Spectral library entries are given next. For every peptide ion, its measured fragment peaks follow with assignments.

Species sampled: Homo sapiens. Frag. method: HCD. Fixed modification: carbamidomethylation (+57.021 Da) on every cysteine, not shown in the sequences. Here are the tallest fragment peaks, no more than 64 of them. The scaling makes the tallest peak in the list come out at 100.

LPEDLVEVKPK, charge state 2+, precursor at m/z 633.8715
113.07 2%,
126.09 1%,
129.10 9% (y1-H2O),
136.08 9%,
143.12 2%,
147.11 1% (y1),
159.09 2%,
183.15 7% (a2),
199.11 2% (internal PE-CO),
211.15 7% (b2),
215.14 2%,
226.16 4% (y2-H2O),
227.10 2% (internal PE),
235.15 12%,
243.14 2%,
244.17 27% (y2),
263.14 8%,
271.95 2%,
271.97 2%,
273.14 7%,
301.13 2%,
334.18 4%,
340.19 2% (b3),
342.13 3% (internal PED),
356.22 3%,
372.26 8% (y3),
386.82 2%,
397.13 2%,
397.18 4%,
455.22 12% (b4),
471.33 7% (y4),
528.81 2% (y9²⁺),
540.31 3%,
545.33 2%,
554.29 3% (internal PEDLV),
568.32 4% (y10-H2O²⁺),
577.33 100% (y10²⁺),
600.37 9% (y5),
605.32 3%,
616.37 2%,
624.87 4% (prec-H2O²⁺),
646.80 2%,
669.39 11%,
672.40 18%,
699.44 15% (y6),
750.92 4%,
762.38 2%,
796.42 4% (b7),
800.46 12%,
812.53 8% (y7),
895.49 7% (b8),
913.55 3%,
927.56 10% (y8),
968.46 4%,
1023.58 7% (b9),
1056.60 16% (y9),
1153.64 8% (y10)
ID confidence: very high, 99%